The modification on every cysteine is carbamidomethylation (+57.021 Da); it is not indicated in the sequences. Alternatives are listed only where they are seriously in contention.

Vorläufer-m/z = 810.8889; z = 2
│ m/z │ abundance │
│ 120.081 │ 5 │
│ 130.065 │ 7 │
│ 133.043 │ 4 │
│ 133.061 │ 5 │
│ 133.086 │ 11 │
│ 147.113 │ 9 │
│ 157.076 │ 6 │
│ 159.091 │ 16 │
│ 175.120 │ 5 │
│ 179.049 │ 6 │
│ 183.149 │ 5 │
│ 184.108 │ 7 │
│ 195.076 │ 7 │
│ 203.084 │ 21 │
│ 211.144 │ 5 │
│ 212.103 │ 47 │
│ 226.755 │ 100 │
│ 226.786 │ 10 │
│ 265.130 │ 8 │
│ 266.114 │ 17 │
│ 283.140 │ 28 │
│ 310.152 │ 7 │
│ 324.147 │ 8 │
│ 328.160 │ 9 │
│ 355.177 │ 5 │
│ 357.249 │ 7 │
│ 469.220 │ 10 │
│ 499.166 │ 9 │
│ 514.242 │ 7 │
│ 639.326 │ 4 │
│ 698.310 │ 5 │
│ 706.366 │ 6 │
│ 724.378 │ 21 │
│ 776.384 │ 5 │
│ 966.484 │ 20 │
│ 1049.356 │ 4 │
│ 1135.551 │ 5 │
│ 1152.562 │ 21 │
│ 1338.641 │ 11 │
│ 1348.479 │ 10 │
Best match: NPAWWGGQPIWHTA 0.99
Modified residues: none
Elemental formula: C78H101N21O18
Mass error: -0.1 ppm
Bond coverage: 7 of 13
From protein: BATXPDE1 (A0A1L8D6B7)
Order not fixed by the main ion series: N1-P2, G6-Q8, P9-I10, H12-A14
Annotated peaks:
b2 212.10
b3 283.14
y6 724.38
y10 1152.56
y9 966.48
b3-NH3 266.11
imm. W 159.09
y11 1338.64
b4 469.22
y3 328.16
int(WH) 324.15
b3-H2O 265.13
y4 514.24
b2-NH3 195.08
y3-H2O 310.15
a2 184.11
y6-H2O 706.37
int(PI-CO) 183.15
int(PI) 211.14
int(PAW) 355.18

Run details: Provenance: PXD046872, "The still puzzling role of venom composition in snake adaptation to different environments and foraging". Proteins were digested with trypsin. The mass spectrometer used for acquisition was Orbitrap Exploris 480.